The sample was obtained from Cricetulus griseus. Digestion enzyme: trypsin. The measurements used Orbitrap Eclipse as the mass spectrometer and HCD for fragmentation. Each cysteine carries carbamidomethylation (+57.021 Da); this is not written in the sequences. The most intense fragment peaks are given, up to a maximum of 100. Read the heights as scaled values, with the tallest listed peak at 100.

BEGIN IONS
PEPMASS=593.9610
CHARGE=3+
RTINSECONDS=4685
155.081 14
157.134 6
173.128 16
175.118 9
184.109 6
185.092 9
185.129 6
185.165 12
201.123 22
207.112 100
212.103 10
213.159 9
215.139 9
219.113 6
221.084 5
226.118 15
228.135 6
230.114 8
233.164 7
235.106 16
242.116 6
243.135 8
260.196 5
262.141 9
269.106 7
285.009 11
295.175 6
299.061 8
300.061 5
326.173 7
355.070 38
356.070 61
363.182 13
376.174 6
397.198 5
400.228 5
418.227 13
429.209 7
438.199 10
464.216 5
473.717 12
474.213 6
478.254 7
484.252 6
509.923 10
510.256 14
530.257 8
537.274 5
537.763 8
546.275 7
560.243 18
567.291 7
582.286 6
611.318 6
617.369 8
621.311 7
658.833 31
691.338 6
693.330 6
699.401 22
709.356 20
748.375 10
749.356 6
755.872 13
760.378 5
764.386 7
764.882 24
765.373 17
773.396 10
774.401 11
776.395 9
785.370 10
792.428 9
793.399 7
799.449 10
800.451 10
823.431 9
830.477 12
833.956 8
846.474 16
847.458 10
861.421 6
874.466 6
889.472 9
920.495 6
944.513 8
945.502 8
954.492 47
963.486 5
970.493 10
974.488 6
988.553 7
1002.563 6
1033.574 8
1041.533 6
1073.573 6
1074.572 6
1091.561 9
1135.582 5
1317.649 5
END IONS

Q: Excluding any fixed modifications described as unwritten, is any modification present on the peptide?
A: None.

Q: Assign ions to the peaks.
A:
- y2+ +DK, 262.141
- y3+ +T, 363.182
- y4+ +F, 510.256
- y8+, 954.492
- y9+ +H, 1091.561
- y9++, 546.275
- y11++ +PQ, 658.833
- y13++ +QT, 773.396
- b2+ +SF, 235.106
- b4+ +QT, 464.216
- b12++, 709.356
- y9-H2O++, 537.274
- y9-NH3++, 537.763
- y13-H2O++, 764.386
- y13-NH3++, 764.882
- a2+, 207.112

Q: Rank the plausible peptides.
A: {"SFQTPQHPSFLFTDK": "99%"}

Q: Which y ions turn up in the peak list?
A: y2, y3, y4, y8, y9, y11 and y13.

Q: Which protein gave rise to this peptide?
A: Galectin-3-binding protein (Lgals3bp, G3H3E4), residues 449 to 463.